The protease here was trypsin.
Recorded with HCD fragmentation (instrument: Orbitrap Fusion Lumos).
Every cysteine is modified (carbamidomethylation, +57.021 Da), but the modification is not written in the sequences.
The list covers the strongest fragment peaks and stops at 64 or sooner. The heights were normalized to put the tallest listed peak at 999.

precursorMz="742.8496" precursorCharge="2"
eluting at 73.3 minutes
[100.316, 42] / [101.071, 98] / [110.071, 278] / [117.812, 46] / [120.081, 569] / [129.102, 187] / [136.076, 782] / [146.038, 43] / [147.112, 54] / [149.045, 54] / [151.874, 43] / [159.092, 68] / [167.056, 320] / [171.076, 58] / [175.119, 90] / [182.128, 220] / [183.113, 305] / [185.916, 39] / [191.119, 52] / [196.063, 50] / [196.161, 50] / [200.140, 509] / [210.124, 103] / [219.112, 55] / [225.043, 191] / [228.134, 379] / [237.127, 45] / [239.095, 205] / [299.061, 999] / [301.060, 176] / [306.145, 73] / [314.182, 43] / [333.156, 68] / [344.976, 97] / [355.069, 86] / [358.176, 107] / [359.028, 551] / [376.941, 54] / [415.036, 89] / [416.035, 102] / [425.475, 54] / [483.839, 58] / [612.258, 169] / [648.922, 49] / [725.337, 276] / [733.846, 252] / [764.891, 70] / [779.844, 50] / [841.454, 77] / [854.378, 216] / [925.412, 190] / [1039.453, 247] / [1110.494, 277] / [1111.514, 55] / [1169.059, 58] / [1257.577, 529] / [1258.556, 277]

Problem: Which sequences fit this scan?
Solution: QVFANAELYNCR
P(correct): 0.99
Could also be: none

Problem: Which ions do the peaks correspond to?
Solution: 101.07 -> a1, 120.08 -> immonium F, 136.08 -> immonium Y, 175.12 -> y1, 191.12 -> internal FA-CO, 200.14 -> a2, 210.12 -> b2-H2O, 219.11 -> internal FA, 228.13 -> b2, 333.16 -> internal FAN, 358.18 -> b3-NH3, 612.26 -> y4, 725.34 -> y5, 733.85 -> precursor-H2O++, 854.38 -> y6, 925.41 -> y7, 1039.45 -> y8, 1110.49 -> y9, 1257.58 -> y10

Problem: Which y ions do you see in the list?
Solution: y1, y4, y5, y6, y7, y8, y9 and y10.

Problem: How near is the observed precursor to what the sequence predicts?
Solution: We calculate m/z 742.8512, so the error is -2.1 ppm.

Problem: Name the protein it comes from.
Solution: Tyrosine-protein kinase BAZ1B (Baz1b, Q9Z277), residues 1406 to 1417.